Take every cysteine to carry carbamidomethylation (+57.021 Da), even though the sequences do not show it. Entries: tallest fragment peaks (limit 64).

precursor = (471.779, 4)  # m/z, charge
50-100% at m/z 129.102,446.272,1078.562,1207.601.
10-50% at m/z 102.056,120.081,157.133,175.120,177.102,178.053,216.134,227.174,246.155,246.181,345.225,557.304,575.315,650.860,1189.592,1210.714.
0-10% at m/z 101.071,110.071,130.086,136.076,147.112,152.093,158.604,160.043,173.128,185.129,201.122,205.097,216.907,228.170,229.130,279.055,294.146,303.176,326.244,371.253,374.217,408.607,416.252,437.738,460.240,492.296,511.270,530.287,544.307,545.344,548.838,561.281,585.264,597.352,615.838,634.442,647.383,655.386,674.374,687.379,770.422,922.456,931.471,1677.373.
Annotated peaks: 175.120 (y1+) | 246.155 (y2+) | 345.225 (y3+) | 446.272 (y4+) | 575.315 (y5+) | 674.374 (y6+) | 216.134 (b2+) | 416.252 (b4+) | 544.307 (b5+) | 492.296 (b9++) | 548.838 (b10++) | 1210.714 (b11+) | 655.386 (b12++) | 229.130 (y2-NH3+) | 557.304 (y5-H2O+) | 770.422 (y7-H2O+) | 597.352 (b11-NH3++) | 101.071 (Imm-Q) | 102.056 (Imm-E)
Best hit: SKSLQKPTILNVETVAR
How sure: 0.99
Monoisotopic mass: 1883.0840 Da
Share of listed intensity explained: 35%
Cleavages seen: 11 of 16
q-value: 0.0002
Species: Escherichia coli
Measured neutral mass: 1883.087 Da
Order not fixed by the main ion series: S1-K2, S3-L4, K6-I9

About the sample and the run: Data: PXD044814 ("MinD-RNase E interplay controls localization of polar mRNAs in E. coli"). Species of origin: Escherichia coli. Experimental condition: strain: chi1488 (minicell-producing); material: minicells (cell poles); extract: anti-GFP pull-down of MS2-GFP-bound RNA, on-bead tryptic digest. The proteins were cleaved with trypsin. The instrument was Q Exactive Plus. Fragment m/z values are singly charged equivalents where a charge could be assigned, and as recorded otherwise.